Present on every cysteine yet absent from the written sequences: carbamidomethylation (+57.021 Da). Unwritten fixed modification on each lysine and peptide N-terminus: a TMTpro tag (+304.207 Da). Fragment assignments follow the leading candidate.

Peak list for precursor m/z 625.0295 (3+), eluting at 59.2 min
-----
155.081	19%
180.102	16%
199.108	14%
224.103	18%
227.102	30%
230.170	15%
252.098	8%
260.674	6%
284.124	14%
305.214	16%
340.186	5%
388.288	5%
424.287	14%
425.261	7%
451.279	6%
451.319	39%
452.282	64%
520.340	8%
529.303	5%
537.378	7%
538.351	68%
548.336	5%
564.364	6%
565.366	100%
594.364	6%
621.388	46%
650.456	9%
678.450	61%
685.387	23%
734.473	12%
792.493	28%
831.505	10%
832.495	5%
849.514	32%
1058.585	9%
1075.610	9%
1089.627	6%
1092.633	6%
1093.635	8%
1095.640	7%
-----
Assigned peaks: 155.081 internal GP; 199.108 internal PE-CO; 227.102 internal PE; 260.674 y2-H2O^2; 284.124 internal GPE; 305.214 tag ion; 340.186 internal PEI; 424.287 a1; 451.319 y1; 452.282 b1; 520.340 y2-H2O; 538.351 y2; 565.366 b2; 621.388 y3-CH4SO; 650.456 a3; 678.450 b3; 685.387 y3; 734.473 y4-CH4SO; 792.493 b4; 831.505 b5-H2O; 832.495 b5-NH3; 849.514 b5; 1058.585 b7-NH3; 1075.610 b7
Peptide matches:
  FLINGPEIM[Oxidation]SK: 0.99
Modifications: oxidation on M9 | Precursor error: -0.5 ppm | Intensity explained: 83% | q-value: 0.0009 | Taxon: Homo sapiens | Observed mass: 1872.067 Da | Order not shown by the fragments: P6-E7

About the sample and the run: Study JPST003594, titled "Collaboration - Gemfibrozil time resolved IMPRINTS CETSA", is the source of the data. The sample was sourced from Homo sapiens. Enzyme: trypsin. The instrument in this experiment was Q Exactive; ions were fragmented by HCD.